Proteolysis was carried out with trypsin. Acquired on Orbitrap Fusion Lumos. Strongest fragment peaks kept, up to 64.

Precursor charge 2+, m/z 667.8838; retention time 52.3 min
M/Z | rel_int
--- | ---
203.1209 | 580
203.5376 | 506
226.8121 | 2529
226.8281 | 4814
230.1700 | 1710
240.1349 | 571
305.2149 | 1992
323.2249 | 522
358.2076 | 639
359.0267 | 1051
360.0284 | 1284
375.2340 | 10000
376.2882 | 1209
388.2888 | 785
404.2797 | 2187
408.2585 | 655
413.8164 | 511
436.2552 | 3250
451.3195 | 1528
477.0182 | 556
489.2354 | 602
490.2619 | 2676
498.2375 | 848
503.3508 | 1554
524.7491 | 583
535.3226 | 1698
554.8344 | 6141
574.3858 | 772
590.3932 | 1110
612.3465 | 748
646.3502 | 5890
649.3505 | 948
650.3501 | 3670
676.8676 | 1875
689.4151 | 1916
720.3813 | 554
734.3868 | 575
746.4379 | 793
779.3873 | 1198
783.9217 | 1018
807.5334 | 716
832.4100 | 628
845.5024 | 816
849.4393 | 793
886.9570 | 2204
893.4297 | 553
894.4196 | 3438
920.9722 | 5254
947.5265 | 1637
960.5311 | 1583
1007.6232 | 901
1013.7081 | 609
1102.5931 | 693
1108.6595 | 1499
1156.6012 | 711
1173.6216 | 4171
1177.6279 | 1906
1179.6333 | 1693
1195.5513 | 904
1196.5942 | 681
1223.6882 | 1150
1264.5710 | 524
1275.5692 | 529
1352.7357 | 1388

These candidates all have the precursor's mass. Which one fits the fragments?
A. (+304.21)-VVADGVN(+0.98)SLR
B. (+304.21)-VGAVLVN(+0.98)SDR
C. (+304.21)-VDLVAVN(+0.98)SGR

Answer: A

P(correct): 0.99
Matched peaks:
- y3, 375.2340
- y4, 490.2619
- y6, 646.3502
- y8, 832.4100
- b1, 404.2797
- b2, 503.3508
- b3, 574.3858
- b4, 689.4151
- b5, 746.4379
- b6, 845.5024
- b7, 960.5311
- y3-NH3, 358.2076
- a1, 376.2882
- intact tag, 305.2149